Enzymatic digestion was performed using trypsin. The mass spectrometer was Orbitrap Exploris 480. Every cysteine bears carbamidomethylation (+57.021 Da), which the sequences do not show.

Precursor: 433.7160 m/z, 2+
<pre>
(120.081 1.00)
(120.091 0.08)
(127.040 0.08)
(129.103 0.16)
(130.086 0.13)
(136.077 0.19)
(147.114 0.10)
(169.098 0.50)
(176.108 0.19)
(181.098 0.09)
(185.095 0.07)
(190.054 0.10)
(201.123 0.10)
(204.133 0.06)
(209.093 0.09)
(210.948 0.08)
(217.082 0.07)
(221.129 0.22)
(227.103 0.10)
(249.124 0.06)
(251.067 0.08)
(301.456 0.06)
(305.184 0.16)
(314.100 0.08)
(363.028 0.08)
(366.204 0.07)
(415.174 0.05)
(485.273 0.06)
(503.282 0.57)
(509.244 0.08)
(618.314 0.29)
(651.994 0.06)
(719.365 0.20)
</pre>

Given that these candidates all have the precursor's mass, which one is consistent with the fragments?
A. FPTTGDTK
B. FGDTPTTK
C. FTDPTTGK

C

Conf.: confident
Labelled peaks: F immonium at 120.081 | y1-H2O at 129.103 | y1-NH3 at 130.086 | y1 at 147.114 | y2 at 204.133 | internal-TD at 217.082 | a2 at 221.129 | b2 at 249.124 | y3 at 305.184 | y5-H2O at 485.273 | y5 at 503.282 | y6 at 618.314 | y7 at 719.365